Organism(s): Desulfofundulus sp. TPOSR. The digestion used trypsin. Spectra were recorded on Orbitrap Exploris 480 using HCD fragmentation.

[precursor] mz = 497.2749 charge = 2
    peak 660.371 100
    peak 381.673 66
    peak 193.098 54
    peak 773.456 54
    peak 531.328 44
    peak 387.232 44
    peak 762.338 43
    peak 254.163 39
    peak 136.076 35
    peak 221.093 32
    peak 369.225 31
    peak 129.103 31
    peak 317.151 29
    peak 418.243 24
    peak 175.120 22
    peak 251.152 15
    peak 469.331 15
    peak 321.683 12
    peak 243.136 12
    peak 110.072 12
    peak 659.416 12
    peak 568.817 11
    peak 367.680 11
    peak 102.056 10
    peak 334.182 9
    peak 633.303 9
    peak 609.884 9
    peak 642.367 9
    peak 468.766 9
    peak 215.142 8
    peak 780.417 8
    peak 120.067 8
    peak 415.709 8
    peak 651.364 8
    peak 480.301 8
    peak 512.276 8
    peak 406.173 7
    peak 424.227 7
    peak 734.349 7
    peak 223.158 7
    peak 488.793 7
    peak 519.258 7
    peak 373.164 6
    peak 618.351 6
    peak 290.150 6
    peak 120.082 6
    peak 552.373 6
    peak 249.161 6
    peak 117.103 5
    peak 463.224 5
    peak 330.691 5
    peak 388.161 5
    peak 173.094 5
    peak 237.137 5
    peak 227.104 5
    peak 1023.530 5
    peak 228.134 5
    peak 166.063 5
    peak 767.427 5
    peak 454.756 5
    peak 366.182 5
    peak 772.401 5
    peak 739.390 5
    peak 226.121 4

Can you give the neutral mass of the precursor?
992.535 Da. Working: subtract the proton mass 1.00728 from the m/z, then multiply by 2.

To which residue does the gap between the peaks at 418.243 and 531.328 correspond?
The gap comes to 113.085. The residue that fits is leucine or isoleucine (L/I), residue mass 113.084.

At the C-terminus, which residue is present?
Arginine [R].

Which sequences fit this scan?
GYIEIKDR (firm)

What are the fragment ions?
102.056 imm. E, 136.076 imm. Y, 175.120 y1, 193.098 a2, 215.142 internal IE-CO, 221.093 b2, 243.136 internal IE, 290.150 y2, 321.683 y5-H2O++, 330.691 y5++, 334.182 b3, 387.232 y6++, 418.243 y3, 463.224 b4, 468.766 y7++, 531.328 y4, 642.367 y5-H2O, 660.371 y5, 773.456 y6

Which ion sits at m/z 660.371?
Assignment for m/z 660.371: y5, i.e. the last 5 residues (EIKDR), charge 1+.

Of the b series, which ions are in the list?
b2, b3 and b4.

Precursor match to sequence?
+6.2 ppm, based on a calculated m/z of 497.2718.

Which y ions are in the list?
y1, y2, y3, y4, y5, y6 and y7.